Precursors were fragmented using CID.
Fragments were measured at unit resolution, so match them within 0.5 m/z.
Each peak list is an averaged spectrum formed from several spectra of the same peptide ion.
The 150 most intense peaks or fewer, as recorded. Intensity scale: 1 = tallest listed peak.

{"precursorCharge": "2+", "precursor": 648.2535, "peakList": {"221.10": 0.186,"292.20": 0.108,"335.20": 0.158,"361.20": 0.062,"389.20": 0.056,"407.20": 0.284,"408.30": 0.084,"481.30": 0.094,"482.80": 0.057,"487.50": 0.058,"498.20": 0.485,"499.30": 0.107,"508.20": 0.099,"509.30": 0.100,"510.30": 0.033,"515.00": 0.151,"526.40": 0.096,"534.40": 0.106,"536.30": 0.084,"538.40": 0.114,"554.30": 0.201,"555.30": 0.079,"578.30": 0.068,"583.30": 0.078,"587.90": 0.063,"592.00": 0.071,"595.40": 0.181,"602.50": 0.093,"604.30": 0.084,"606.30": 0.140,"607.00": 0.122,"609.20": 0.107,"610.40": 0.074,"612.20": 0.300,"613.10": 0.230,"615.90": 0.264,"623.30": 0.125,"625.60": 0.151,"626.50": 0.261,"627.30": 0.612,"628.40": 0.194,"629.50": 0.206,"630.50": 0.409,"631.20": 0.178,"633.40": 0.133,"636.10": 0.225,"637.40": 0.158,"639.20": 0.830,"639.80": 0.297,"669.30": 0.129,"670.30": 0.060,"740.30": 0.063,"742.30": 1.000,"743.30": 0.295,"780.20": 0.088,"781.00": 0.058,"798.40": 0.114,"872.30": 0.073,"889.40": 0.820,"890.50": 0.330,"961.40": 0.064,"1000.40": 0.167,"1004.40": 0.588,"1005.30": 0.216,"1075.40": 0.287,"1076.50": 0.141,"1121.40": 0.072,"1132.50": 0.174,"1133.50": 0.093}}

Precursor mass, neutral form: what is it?
The neutral mass is 1294.492 Da, from (m/z − 1.00728) × 2.

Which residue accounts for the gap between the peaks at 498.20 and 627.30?
The residue matching the gap of 129.10 is glutamate (E), residue mass 129.04.

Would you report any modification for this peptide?
Yes. Modification list: carbamidomethylation on C9.

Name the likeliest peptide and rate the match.
YGADFDEYC(+57.02)R
Confidence: high, 99%

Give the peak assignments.
  335.20 y2
  498.20 y3
  627.30 y4
  742.30 y5
  889.40 y6
  1004.40 y7
  1075.40 y8
  538.40 y8++
  1132.50 y9
  221.10 b2
  292.20 b3
  407.20 b4
  554.30 b5
  669.30 b6
  798.40 b7
  961.40 b8
  1121.40 b9
  872.30 y6-NH3
  389.20 b4-H2O
  536.30 b5-H2O
  639.20 precursor-H2O++
  408.30 b4 M+1
  499.30 y3 M+1
  555.30 b5 M+1
  628.40 y4 M+1
  670.30 b6 M+1
  743.30 y5 M+1
  890.50 y6 M+1
  1005.30 y7 M+1
  1076.50 y8 M+1
  1133.50 y9 M+1